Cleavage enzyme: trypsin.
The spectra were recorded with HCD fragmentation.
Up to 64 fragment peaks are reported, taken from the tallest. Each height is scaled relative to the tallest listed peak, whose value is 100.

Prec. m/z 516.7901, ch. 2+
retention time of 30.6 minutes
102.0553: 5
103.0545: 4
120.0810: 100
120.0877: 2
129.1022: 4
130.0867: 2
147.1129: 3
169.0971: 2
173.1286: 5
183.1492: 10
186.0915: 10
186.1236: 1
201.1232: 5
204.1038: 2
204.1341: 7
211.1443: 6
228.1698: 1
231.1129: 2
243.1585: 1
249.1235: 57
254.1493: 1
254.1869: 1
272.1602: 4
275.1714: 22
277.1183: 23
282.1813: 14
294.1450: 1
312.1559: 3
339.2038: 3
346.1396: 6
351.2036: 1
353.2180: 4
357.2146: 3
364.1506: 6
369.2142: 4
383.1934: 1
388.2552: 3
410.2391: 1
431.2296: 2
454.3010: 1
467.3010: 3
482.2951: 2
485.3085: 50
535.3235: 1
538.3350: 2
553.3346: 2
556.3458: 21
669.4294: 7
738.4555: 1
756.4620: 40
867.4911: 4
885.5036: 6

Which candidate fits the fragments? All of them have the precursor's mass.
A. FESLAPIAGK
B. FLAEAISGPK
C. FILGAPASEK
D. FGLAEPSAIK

Selected: A, FESLAPIAGK.

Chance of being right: 99%
Assignments: [(102.0553, "E immonium"), (120.0810, "F immonium"), (129.1022, "y1-H2O"), (130.0867, "y1-NH3"), (147.1129, "y1"), (169.0971, "int(AP)"), (173.1286, "int(SL-CO)"), (183.1492, "int(PI-CO)"), (186.1236, "y2-H2O"), (201.1232, "int(SL)"), (204.1341, "y2"), (211.1443, "int(PI)"), (243.1585, "y5²⁺"), (249.1235, "a2"), (254.1493, "int(SLA-H2O)"), (272.1602, "int(SLA)"), (275.1714, "y3"), (277.1183, "b2"), (282.1813, "int(LAP)"), (339.2038, "int(PIAG)"), (346.1396, "b3-H2O"), (353.2180, "int(APIA)"), (364.1506, "b3"), (369.2142, "int(SLAP)"), (388.2552, "y4"), (485.3085, "y5"), (556.3458, "y6"), (669.4294, "y7"), (738.4555, "y8-H2O"), (756.4620, "y8"), (867.4911, "y9-H2O"), (885.5036, "y9")]